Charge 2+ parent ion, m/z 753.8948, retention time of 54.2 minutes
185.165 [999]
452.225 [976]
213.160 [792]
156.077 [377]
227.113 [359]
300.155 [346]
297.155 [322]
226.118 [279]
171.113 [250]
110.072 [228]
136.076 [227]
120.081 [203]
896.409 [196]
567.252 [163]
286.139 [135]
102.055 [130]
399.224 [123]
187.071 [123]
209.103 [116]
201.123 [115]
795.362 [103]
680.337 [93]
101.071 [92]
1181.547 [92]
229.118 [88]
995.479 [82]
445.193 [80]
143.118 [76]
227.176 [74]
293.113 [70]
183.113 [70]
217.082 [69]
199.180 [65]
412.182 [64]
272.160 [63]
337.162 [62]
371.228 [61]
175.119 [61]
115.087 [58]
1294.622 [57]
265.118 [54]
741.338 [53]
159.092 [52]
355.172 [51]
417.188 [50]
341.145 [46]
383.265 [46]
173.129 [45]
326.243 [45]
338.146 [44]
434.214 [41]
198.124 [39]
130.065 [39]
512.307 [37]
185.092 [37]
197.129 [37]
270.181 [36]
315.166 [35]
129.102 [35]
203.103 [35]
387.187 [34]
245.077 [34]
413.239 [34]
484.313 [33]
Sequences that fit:
* VILGEVTDIDPQAH (0.99)
Precursor mass error: +1.6 ppm | Intensity explained: 86% | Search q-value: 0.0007 | Termini: one end was not made by the enzyme | Order not fixed by the main ion series: V1-I2
Matched peaks:
185.165 [999] a2
452.225 [976] y4
213.160 [792] b2
156.077 [377] y1
227.113 [359] y2
300.155 [346] LGE internal
297.155 [322] PQA internal
226.118 [279] PQ internal
171.113 [250] LG internal
110.072 [228] immonium H
136.076 [227] ?
120.081 [203] ?
896.409 [196] y8
567.252 [163] y5
286.139 [135] GEV internal
102.055 [130] immonium E
399.224 [123] LGEV internal
187.071 [123] GE internal
209.103 [116] y2-H2O
201.123 [115] VT internal
795.362 [103] y7
680.337 [93] y6
101.071 [92] immonium Q
1181.547 [92] y11
229.118 [88] EV internal
995.479 [82] y9
445.193 [80] EVTD internal
143.118 [76] LG-CO internal
227.176 [74] IL internal
293.113 [70] ?
183.113 [70] VT-H2O internal
217.082 [69] TD internal
199.180 [65] IL-CO internal
412.182 [64] DPQA internal
272.160 [63] ?
337.162 [62] y3-H2O
371.228 [61] ?
175.119 [61] ?
115.087 [58] ?
1294.622 [57] y12
265.118 [54] ?
741.338 [53] ?
159.092 [52] ?
355.172 [51] y3
417.188 [50] ?
341.145 [46] DPQ internal
383.265 [46] b4
173.129 [45] VT-CO internal
326.243 [45] b3
338.146 [44] y3-NH3
434.214 [41] y4-H2O
198.124 [39] PQ-CO internal
130.065 [39] ?
512.307 [37] b5
185.092 [37] ?
197.129 [37] ?
270.181 [36] ?
315.166 [35] ?
129.102 [35] ?
203.103 [35] ?
387.187 [34] GEVT internal
245.077 [34] ?
413.239 [34] ILGE internal
484.313 [33] a5

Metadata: Derived from Synechococcus elongatus PCC 7942 = FACHB-805. Experimental condition: strain: PCC 7942; material: isolated thylakoid membranes; genotype: wild type; medium: BG11; treatment: growth light (40 µmol photons m-2 s-1); time: 14 days. Digest: trypsin. MS/MS acquired on Q Exactive.